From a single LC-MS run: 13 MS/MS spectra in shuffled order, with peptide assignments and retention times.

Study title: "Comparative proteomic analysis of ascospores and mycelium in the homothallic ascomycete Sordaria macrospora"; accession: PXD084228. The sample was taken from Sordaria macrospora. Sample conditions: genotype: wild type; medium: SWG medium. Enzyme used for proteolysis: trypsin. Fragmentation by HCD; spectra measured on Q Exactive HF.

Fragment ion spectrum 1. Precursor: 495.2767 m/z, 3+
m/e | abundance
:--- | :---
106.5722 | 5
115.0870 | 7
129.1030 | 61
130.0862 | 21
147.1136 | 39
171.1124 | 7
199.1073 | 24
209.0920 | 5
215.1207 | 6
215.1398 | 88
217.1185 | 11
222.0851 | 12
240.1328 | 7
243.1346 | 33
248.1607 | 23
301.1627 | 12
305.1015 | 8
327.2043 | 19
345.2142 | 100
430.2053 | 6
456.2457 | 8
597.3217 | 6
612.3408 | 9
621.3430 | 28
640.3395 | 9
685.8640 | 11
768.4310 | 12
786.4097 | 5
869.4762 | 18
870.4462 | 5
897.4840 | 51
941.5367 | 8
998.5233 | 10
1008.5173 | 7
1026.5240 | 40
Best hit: IESGRPIEKEPTK
Confidence: 99%
Peak annotations: y1 at 147.11; y2 at 248.16; y3 at 345.21; y8 at 941.54; y11 2+ at 621.34; y12 2+ at 685.86; b2 at 243.13; b6 at 640.34; y1-H2O at 129.10; y1-NH3 at 130.09; y3-H2O at 327.20; y4-H2O at 456.25; y11-H2O 2+ at 612.34; a2 at 215.14; int PT-CO at 171.11; int PT at 199.11; int SGR at 301.16; int ESGR at 430.21; int PIEKE at 597.32
tR = 14.4 min

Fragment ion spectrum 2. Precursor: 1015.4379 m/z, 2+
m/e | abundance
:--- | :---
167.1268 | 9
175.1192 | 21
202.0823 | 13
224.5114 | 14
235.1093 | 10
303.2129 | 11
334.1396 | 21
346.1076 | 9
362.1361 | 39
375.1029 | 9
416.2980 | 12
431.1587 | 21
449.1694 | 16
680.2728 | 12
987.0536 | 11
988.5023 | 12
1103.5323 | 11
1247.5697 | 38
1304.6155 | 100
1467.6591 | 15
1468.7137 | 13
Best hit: [Acetyl]-GDFSNYGGSDEENAEIKR
Confidence: 99%
Peak annotations: y1 at 175.12; y2 at 303.21; y3 at 416.30; y8 at 988.50; y9 at 1103.53; y11 at 1247.57; y12 at 1304.62; y13 at 1467.66; b3 at 362.14; b4 at 449.17; b4-H2O at 431.16; a3 at 334.14; int SN at 202.08; int FS at 235.11
tR = 32.4 min

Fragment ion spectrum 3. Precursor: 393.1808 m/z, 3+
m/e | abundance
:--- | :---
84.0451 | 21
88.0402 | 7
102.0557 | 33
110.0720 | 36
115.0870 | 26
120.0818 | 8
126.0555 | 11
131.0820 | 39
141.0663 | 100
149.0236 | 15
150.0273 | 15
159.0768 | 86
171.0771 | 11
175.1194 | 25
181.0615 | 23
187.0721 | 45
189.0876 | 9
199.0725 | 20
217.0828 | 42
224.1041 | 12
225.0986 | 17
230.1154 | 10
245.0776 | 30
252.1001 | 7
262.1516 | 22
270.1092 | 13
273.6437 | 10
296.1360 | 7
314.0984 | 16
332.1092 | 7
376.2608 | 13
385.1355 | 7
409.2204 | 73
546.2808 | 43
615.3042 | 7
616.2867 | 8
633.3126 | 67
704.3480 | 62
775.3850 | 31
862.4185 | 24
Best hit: ADESAASHFSR
Confidence: 99%
Peak annotations: y1 at 175.12; y2 at 262.15; y3 at 409.22; y4 at 546.28; y4 2+ at 273.64; y5 at 633.31; y6 at 704.35; y7 at 775.39; y8 at 862.42; b2 at 187.07; y5-H2O at 615.30; y5-NH3 at 616.29; b4-H2O at 385.14; a2 at 159.08; int ES-CO at 189.09; int ES-H2O at 199.07; int ES at 217.08; int SH at 225.10; int SAA at 230.12; int DE at 245.08; int ASH at 296.14; int DES-H2O at 314.10; int DES at 332.11; imm E-H2O at 84.05; imm D at 88.04; imm E at 102.06; imm H at 110.07; imm F at 120.08
tR = 14.9 min

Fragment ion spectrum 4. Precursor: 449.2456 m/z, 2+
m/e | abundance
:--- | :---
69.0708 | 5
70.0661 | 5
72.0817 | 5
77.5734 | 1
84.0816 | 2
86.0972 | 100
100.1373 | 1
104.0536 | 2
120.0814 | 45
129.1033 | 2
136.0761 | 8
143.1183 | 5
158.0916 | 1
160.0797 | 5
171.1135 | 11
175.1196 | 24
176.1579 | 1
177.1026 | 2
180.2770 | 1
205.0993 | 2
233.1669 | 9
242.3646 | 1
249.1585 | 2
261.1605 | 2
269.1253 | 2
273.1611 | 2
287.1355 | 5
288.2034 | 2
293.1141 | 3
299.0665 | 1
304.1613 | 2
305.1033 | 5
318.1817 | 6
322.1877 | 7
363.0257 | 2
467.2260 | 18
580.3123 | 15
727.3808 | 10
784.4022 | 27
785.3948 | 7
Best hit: IGFLYER
Confidence: 99%
Peak annotations: y1 at 175.12; y2 at 304.16; y3 at 467.23; y4 at 580.31; y5 at 727.38; y6 at 784.40; b2 at 171.11; b3 at 318.18; y1-NH3 at 158.09; y2-NH3 at 287.14; a2 at 143.12; int GF-CO at 177.10; int GF at 205.10; int FL-CO at 233.17; int FL at 261.16; int YE at 293.11; imm L/I at 86.10; imm F at 120.08; imm Y at 136.08
tR = 34.7 min

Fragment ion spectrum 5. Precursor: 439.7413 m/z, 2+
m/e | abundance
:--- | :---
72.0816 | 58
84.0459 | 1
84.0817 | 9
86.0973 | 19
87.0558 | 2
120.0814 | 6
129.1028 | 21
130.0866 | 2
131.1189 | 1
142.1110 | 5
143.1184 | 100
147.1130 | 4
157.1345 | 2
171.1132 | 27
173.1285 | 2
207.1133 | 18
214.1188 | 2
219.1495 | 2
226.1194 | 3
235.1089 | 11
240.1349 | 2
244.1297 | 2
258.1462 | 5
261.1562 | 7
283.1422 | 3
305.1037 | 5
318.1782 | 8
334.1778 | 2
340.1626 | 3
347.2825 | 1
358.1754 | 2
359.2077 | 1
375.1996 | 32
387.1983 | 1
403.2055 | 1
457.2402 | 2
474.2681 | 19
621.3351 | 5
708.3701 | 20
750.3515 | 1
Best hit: AVSFVGGNK
Confidence: 99%
Peak annotations: y1 at 147.11; y2 at 261.16; y3 at 318.18; y4 at 375.20; y5 at 474.27; y6 at 621.34; y7 at 708.37; b2 at 171.11; b3 at 258.15; y1-H2O at 129.10; y1-NH3 at 130.09; y2-NH3 at 244.13; y4-NH3 at 358.18; y5-NH3 at 457.24; b3-H2O at 240.13; a2 at 143.12; int SF-CO at 207.11; int VGG at 214.12; int SF at 235.11; int VSF at 334.18; imm V at 72.08; imm K-NH3 at 84.08; imm N at 87.06; imm F at 120.08
tR = 18.1 min

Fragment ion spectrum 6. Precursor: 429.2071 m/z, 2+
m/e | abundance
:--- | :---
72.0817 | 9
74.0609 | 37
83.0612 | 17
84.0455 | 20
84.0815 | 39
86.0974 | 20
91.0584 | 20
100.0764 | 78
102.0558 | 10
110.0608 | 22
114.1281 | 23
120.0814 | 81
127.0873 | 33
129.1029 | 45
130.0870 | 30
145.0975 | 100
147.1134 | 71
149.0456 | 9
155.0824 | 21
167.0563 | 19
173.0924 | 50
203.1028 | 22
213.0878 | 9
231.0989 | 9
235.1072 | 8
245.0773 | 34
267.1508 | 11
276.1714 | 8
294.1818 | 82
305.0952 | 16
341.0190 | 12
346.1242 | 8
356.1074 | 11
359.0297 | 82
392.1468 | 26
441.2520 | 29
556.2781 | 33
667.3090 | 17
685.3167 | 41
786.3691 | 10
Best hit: ATEDFFK
Confidence: 99%
Peak annotations: y1 at 147.11; y2 at 294.18; y3 at 441.25; y4 at 556.28; y5 at 685.32; y6 at 786.37; b2 at 173.09; y1-H2O at 129.10; y1-NH3 at 130.09; y2-H2O at 276.17; y5-H2O at 667.31; b2-H2O at 155.08; a2 at 145.10; int TE-CO at 203.10; int TE-H2O at 213.09; int TE at 231.10; int ED at 245.08; int TED at 346.12; int EDF at 392.15; imm T at 74.06; imm E-H2O at 84.05; imm K-NH3 at 84.08; imm E at 102.06; imm F at 120.08
tR = 25.2 min

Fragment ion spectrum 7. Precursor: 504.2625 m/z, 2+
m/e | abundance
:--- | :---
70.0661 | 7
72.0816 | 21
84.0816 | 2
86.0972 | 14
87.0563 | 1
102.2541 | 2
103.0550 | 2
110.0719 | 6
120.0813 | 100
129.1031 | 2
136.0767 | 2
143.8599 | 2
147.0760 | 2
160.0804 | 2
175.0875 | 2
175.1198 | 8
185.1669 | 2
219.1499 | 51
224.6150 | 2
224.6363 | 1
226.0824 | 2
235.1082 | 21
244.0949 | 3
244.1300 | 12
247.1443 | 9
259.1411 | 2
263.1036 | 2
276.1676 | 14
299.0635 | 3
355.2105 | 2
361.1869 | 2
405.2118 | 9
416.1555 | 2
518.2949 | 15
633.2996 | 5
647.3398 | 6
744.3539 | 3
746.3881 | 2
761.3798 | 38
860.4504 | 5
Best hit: FVNELETR
Confidence: 99%
Peak annotations: y1 at 175.12; y2 at 276.17; y3 at 405.21; y4 at 518.29; y5 at 647.34; y6 at 761.38; y7 at 860.45; b2 at 247.14; b3 at 361.19; y2-NH3 at 259.14; y6-NH3 at 744.35; a2 at 219.15; int NE-H2O at 226.08; int NE at 244.09; imm V at 72.08; imm L/I at 86.10; imm N at 87.06; imm F at 120.08
tR = 21.9 min

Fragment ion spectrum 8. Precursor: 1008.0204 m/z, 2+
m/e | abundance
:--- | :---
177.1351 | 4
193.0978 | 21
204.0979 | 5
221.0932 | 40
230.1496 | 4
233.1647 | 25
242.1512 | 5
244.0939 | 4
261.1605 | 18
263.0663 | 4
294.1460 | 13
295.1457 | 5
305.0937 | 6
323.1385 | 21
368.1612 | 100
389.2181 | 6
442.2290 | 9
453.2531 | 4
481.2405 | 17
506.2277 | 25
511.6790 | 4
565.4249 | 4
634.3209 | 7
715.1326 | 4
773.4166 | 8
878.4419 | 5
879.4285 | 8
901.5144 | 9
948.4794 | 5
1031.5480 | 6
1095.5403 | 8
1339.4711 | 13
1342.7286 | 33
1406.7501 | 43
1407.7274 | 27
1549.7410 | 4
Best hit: GYFIQPTIFTNVKPDM[Oxidation]K
Confidence: 99%
Peak annotations: y2 at 294.15; y4 at 506.23; y5 at 634.32; y8 at 948.48; y9 at 1095.54; y12 at 1406.75; b2 at 221.09; b3 at 368.16; b4 at 481.24; y2-CH4SO at 230.15; y4-CH4SO at 442.23; y9-CH4SO at 1031.55; y12-CH4SO at 1342.73; a2 at 193.10; int FI-CO at 233.16; int IQ at 242.15; int FI at 261.16; int FIQ at 389.22
tR = 58.5 min

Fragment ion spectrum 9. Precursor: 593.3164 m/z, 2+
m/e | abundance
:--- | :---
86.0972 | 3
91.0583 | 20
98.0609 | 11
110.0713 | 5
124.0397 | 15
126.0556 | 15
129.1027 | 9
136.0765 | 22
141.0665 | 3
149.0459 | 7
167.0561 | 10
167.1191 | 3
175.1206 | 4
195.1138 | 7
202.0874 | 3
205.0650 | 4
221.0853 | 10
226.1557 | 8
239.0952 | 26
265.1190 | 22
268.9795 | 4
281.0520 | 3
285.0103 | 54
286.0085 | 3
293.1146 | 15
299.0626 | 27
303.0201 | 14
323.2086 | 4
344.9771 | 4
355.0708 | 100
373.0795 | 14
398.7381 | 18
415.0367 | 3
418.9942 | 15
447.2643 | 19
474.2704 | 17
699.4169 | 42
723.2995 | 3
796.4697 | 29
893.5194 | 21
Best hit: YEPPPKPTTR
Confidence: 99%
Peak annotations: y1 at 175.12; y4 at 474.27; y6 at 699.42; y7 at 796.47; y7 2+ at 398.74; y8 at 893.52; y8 2+ at 447.26; b2 at 293.11; a2 at 265.12; int PPK at 323.21; imm Y at 136.08
tR = 14.7 min

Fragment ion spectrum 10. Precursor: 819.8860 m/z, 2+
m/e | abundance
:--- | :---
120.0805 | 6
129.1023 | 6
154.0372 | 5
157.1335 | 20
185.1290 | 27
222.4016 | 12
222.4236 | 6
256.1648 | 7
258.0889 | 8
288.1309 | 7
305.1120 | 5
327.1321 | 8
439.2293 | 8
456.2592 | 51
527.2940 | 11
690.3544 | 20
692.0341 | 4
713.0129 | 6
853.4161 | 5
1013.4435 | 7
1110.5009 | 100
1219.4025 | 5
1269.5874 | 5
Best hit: IAADGTPC[Carbamidomethyl]YYAPPSR
Confidence: 99%
Peak annotations: y4 at 456.26; y5 at 527.29; y6 at 690.35; y7 at 853.42; y8 at 1013.44; y9 at 1110.50; b2 at 185.13; b3 at 256.16; y4-NH3 at 439.23; a2 at 157.13; int PC[Carbamidomethyl] at 258.09; int YY at 327.13
tR = 28.9 min

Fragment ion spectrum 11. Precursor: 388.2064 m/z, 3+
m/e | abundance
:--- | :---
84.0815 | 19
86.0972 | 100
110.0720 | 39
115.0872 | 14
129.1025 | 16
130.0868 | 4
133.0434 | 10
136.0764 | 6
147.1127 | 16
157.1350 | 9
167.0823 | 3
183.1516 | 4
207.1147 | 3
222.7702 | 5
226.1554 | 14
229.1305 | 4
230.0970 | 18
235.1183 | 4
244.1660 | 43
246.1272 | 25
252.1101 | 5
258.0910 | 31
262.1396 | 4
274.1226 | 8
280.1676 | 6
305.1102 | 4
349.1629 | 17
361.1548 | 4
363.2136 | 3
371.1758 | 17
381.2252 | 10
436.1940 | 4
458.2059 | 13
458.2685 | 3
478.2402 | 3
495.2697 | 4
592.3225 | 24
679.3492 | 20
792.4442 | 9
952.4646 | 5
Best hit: IPC[Carbamidomethyl]LSPNHPK
Confidence: 99%
Peak annotations: y1 at 147.11; y2 at 244.17; y3 at 381.23; y4 at 495.27; y5 at 592.32; y6 at 679.35; y7 at 792.44; y8 at 952.46; b3 at 371.18; y1-H2O at 129.10; y1-NH3 at 130.09; y2-H2O at 226.16; y3-H2O at 363.21; y4-NH3 at 478.24; a2 at 183.15; int PC[Carbamidomethyl]-CO at 230.10; int HP at 235.12; int C[Carbamidomethyl]L-CO at 246.13; int NH at 252.11; int PC[Carbamidomethyl] at 258.09; int C[Carbamidomethyl]L at 274.12; int PNH at 349.16; int C[Carbamidomethyl]LS at 361.15; int SPNH at 436.19; int PC[Carbamidomethyl]LS at 458.21; imm K-NH3 at 84.08; imm L/I at 86.10; imm H at 110.07; imm C(cam) at 133.04
tR = 17.2 min

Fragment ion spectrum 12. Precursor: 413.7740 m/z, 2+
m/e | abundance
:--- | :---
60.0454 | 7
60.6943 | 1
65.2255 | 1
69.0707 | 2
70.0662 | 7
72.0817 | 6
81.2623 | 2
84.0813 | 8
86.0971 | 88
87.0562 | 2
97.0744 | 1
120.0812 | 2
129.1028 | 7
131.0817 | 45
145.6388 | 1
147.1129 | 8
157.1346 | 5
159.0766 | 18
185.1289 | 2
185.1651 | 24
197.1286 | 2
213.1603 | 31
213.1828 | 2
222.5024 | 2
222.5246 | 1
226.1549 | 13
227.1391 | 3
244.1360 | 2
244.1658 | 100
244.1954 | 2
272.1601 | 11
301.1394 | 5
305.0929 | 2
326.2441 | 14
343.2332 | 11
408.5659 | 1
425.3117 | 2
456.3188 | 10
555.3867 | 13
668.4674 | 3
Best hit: SAIVIVPK
Confidence: 99%
Peak annotations: y1 at 147.11; y2 at 244.17; y3 at 343.23; y4 at 456.32; y5 at 555.39; y6 at 668.47; b2 at 159.08; b3 at 272.16; y1-H2O at 129.10; y2-H2O at 226.15; y2-NH3 at 227.14; a1 at 60.05; a2 at 131.08; int AI-CO at 157.13; int AI at 185.13; int IV-CO at 185.17; int VP at 197.13; int IV at 213.16; int IVI at 326.24; int IVIV at 425.31; imm P at 70.07; imm V at 72.08; imm K-NH3 at 84.08; imm L/I at 86.10
tR = 26.0 min

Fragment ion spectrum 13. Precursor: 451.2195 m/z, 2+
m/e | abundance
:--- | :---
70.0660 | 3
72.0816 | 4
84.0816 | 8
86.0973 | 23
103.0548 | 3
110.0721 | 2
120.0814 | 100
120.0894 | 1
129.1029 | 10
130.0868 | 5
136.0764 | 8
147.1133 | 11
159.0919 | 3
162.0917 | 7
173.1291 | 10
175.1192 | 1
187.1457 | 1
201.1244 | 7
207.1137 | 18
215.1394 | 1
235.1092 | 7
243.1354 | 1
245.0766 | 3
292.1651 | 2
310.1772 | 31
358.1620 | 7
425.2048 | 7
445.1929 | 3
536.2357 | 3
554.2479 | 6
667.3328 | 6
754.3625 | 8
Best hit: FSIEDYK
Confidence: 99%
Peak annotations: y1 at 147.11; y2 at 310.18; y3 at 425.20; y4 at 554.25; y5 at 667.33; y6 at 754.36; b2 at 235.11; y1-H2O at 129.10; y1-NH3 at 130.09; y2-H2O at 292.17; y4-H2O at 536.24; a2 at 207.11; int SI-CO at 173.13; int SI at 201.12; int IE-CO at 215.14; int IE at 243.14; int ED at 245.08; int IED at 358.16; int SIED at 445.19; imm K-NH3 at 84.08; imm L/I at 86.10; imm F at 120.08; imm Y at 136.08
tR = 29.5 min